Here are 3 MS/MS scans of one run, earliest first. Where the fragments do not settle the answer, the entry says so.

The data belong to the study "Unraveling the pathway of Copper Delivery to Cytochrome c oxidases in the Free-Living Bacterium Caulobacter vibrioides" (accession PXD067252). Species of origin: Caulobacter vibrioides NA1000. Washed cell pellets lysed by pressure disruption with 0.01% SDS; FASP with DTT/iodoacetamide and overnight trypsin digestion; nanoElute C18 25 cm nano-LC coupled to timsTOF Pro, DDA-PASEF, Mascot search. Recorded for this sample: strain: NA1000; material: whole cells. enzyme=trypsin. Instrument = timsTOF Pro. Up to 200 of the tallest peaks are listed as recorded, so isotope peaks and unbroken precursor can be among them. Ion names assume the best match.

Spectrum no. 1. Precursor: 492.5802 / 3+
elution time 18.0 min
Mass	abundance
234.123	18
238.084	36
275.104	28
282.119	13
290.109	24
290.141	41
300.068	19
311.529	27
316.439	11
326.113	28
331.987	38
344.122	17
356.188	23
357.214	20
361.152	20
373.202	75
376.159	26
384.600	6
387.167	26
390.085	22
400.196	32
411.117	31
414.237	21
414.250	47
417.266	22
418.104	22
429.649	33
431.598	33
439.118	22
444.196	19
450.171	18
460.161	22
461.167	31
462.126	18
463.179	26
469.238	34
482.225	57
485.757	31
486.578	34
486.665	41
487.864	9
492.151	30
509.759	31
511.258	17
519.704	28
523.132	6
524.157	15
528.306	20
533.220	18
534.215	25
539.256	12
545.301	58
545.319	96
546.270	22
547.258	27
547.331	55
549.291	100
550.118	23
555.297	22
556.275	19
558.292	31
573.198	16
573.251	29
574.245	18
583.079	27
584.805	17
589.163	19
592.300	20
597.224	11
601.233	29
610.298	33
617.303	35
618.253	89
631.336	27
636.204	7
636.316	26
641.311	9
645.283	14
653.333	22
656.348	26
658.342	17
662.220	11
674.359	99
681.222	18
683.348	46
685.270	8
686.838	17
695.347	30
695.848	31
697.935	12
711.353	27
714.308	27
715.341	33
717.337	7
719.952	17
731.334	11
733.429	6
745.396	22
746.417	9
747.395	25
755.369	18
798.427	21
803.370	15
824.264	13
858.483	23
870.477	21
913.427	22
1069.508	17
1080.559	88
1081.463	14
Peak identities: y4 (545.32) | y5 (674.36) | y6 (745.40) | y6^2 (373.20) | y7 (858.48) | y9^2 (558.29) | b3 (361.15) | b5 (618.25) | b6 (731.33) | y5-18 (656.35) | y9-18^2 (549.29) | y11-17^2 (695.35) | b3-17 (344.12) | b5-17 (601.23) | b6-17 (714.31) | precursor-18^3 (486.58) | y11-17^2 13C (695.85)
ID: S[-18.0106]QYEQLAEQNRK
ID confidence: doubtful, 25%
Not ruled out: SQYE[-18.0106]QLAEQNRK (doubtful, 15%); something unlisted (tentative, 60%)
These differ only in where the modification sits.
Neutral mass: 1474.719 Da

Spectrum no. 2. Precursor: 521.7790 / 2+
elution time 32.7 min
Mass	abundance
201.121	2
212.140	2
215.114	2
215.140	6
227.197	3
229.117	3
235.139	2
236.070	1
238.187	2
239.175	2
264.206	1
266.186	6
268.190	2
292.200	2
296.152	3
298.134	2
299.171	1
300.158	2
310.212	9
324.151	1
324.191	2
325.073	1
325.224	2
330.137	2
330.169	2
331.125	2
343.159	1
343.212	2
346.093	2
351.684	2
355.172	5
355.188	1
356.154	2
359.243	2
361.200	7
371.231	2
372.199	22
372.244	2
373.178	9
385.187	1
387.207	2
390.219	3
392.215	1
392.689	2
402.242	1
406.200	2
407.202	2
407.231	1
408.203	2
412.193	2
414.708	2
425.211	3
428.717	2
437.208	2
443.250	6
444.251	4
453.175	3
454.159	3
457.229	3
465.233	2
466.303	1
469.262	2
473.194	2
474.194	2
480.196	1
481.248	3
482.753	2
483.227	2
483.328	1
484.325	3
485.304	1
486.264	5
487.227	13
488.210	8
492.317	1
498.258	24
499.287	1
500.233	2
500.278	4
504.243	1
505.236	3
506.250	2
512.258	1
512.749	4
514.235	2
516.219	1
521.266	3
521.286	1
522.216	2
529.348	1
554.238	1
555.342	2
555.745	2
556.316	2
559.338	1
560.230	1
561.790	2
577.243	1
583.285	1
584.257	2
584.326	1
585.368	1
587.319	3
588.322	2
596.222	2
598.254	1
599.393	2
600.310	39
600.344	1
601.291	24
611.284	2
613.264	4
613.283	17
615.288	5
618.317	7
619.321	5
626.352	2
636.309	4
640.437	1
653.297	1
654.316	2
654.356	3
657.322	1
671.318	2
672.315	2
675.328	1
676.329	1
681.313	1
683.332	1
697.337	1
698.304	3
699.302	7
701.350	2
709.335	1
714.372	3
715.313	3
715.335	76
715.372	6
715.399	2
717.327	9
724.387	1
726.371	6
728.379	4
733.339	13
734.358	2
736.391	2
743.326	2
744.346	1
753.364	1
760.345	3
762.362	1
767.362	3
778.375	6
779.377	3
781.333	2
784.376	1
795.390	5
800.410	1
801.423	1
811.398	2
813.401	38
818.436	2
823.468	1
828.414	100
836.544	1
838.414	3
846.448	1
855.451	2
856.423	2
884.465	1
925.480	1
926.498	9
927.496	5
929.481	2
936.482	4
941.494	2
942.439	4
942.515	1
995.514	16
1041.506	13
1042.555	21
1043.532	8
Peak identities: nothing assigned
ID: none found
Neutral mass: 1041.543 Da

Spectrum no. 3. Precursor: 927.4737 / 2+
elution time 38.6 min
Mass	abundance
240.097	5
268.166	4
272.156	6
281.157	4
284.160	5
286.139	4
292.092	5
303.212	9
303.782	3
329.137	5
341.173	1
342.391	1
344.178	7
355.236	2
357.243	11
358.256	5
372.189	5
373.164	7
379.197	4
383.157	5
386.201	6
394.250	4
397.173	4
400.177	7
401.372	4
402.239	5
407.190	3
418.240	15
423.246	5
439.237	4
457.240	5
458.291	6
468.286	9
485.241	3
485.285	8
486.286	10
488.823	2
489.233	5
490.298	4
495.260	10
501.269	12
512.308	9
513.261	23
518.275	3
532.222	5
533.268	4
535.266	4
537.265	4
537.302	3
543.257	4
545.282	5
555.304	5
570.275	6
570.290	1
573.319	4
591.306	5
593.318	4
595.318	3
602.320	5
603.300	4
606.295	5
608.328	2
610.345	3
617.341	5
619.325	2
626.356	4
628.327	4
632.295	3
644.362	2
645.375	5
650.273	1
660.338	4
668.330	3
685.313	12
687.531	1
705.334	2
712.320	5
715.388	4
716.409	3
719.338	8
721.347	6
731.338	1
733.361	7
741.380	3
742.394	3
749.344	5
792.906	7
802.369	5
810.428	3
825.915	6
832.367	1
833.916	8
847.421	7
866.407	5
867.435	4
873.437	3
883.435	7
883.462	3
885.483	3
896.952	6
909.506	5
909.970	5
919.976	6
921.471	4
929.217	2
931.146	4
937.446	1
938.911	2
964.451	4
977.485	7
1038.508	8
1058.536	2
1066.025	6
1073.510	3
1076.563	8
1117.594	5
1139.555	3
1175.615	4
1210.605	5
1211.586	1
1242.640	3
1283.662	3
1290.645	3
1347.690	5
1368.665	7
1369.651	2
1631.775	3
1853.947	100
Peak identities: y2 (303.21) | y3 (418.24) | y4 (533.27) | y5 (719.34) | y6 (866.41) | y7 (937.45) | y8 (1038.51) | y9 (1139.56) | y9^2 (570.28) | y10 (1210.61) | y12 (1368.67) | b3 (272.16) | b5 (486.29) | b6 (573.32) | b7 (644.36) | b8 (715.39) | y11-18^2 (632.30) | y15-17^2 (833.92) | b5-18 (468.29) | b6-18 (555.30) | b7-18 (626.36) | b12-18 (1117.59)
ID: GITITSAATTAFWN[+0.9840]DKR
ID confidence: confident, 99%
Modified residues: deamidation on N14
Formula: C82H128N22O27
Share of listed intensity explained: 19%
Backbone bonds with an ion: 12 of 16
Neutral mass: 1852.933 Da